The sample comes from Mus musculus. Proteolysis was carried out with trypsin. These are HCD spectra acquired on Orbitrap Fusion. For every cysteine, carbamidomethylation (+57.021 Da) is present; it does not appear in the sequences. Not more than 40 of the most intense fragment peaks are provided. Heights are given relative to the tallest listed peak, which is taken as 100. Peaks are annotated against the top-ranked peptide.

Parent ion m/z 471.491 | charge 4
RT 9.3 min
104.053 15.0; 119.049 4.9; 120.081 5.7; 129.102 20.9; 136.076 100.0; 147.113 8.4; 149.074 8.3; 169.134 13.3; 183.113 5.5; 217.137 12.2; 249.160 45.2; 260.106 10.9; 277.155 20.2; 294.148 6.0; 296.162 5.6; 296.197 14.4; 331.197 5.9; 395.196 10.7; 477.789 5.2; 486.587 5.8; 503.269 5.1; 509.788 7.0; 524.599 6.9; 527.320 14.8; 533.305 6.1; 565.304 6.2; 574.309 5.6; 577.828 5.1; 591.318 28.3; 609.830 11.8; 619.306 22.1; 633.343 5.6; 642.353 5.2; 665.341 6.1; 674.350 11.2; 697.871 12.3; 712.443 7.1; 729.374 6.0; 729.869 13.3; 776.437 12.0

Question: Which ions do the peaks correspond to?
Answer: 147.11 [y1], 294.15 [y2], 395.20 [y3], 591.32 [y5], 296.16 [y5++], 776.44 [y7], 509.79 [y8++], 574.31 [y9++], 609.83 [y10++], 674.35 [y11++], 277.16 [b2], 129.10 [y1-H2O], 331.20 [y3-CH4SO], 527.32 [y5-CH4SO], 477.79 [y8-CH4SO++], 565.30 [y9-H2O++], 577.83 [y10-CH4SO++], 642.35 [y11-CH4SO++], 665.34 [y11-H2O++], 729.37 [y12-H2O++], 729.87 [y12-NH3++], 249.16 [a2], 260.11 [MQ internal], 104.05 [imm(M)], 136.08 [imm(Y)]

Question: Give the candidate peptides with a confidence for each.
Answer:
1. YLMQEAEK(+114.04)GKPVTM(+15.99)K, 90%
2. YLMQEAEKGK(+114.04)PVTM(+15.99)K, 5%